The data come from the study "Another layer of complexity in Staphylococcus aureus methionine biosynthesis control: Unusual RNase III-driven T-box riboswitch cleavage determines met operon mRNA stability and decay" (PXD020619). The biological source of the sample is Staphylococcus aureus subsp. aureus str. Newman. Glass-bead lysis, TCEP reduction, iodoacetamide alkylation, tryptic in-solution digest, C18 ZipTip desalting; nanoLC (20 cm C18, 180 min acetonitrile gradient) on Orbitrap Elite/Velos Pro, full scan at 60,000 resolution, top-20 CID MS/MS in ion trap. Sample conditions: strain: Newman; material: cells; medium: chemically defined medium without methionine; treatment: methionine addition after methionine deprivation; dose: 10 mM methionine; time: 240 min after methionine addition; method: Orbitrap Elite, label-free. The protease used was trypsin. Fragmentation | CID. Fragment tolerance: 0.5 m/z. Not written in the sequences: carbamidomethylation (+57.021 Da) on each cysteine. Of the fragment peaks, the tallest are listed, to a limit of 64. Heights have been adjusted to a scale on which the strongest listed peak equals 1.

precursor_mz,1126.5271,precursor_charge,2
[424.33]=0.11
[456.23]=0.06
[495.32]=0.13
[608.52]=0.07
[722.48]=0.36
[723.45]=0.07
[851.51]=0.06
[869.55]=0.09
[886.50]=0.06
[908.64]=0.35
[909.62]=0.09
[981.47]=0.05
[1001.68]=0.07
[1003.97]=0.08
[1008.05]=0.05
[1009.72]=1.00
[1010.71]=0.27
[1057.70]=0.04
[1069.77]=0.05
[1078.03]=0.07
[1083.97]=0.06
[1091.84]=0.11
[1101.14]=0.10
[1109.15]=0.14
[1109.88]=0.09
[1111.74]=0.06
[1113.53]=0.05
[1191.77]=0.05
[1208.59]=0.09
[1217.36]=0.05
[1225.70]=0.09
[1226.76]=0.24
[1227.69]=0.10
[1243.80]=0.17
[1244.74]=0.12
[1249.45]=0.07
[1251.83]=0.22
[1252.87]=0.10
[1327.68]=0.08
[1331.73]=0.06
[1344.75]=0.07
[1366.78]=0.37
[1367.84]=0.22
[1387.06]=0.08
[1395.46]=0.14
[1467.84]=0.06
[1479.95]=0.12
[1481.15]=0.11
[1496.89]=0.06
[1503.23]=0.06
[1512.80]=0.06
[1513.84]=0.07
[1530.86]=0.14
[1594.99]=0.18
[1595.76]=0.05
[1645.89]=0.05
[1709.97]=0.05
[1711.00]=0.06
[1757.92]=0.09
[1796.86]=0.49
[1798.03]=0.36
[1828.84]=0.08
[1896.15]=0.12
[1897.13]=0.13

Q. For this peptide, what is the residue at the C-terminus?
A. Lysine (K)

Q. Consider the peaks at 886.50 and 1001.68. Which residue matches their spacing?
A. The match is aspartate (D): gap 115.18, residue mass 115.03.

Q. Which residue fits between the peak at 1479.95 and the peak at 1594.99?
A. The spacing comes out at 115.04. That corresponds to aspartate (D), residue mass 115.03.

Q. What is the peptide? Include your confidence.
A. NNQVSDDLDEITWNLAGGYK, probability 0.99

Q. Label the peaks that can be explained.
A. y9+ = 1009.72, y16+ = 1796.86, y12+ = 1366.78, y16+ 13C = 1798.03, y7+ = 722.48, y8+ = 908.64, y9+ 13C = 1010.71, b11-NH3+ = 1226.76, y11+ = 1251.83, y12+ 13C = 1367.84, y14+ = 1594.99, b11+ = 1243.80, b13+ = 1530.86, y17+ 13C = 1897.13, y5+ = 495.32, y17+ = 1896.15, b11+ 13C = 1244.74, y13+ = 1479.95, y4+ = 424.33, y13+ 13C = 1481.15, y11+ 13C = 1252.87, b11-NH3+ 13C = 1227.69, b15+ = 1757.92, y8+ 13C = 909.62, b11-H2O+ = 1225.70, b8-NH3+ = 869.55, b12-NH3+ = 1327.68, b16+ = 1828.84, b9+ = 1001.68, y6+ = 608.52, y7+ 13C = 723.45, b12+ = 1344.75, b13-NH3+ = 1513.84, b13-H2O+ = 1512.80, y15+ 13C = 1711.00, b4+ = 456.23, b8+ = 886.50, b10-NH3+ = 1113.53, y15+ = 1709.97, y19++ = 1069.77